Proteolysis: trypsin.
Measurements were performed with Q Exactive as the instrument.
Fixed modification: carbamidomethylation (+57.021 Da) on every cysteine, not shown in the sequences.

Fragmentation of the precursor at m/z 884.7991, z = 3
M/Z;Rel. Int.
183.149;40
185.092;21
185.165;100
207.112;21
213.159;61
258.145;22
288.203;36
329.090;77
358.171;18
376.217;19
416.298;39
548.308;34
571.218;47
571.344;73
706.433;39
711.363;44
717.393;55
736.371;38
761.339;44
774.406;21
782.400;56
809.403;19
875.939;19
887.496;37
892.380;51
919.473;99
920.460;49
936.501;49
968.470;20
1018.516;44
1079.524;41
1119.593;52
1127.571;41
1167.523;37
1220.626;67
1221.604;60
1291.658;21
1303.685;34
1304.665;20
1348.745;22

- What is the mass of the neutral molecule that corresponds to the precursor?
  2651.375 Da, where the mass equals 3 times (m/z − 1.00728).

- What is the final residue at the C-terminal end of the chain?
  Lysine, symbol K.

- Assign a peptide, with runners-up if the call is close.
  VINDKFGIVEGLM[Oxidation]TTVHAYTATQK
How sure: 99%
Alternative assignments: none in contention

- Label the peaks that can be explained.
  y3 +TQK 376.217 | y5 +TA 548.308 | y6 +Y 711.363 | y7 +A 782.400 | y8 +H 919.473 | y9 +V 1018.516 | y10 +T 1119.593 | y11 +T 1220.626 | b2 +VI 213.159 | b6 717.393 | b7 +G 774.406 | b8 +I 887.496 | y2-NH3 258.145 | b15-NH3++ 809.403 | a2 185.165 | int. NDK 358.171

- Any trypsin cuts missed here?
  1 found, after K5.

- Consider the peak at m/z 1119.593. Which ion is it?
  The m/z 1119.593 peak is y10, meaning the last 10 residues (TVHAYTATQK), charge 1+.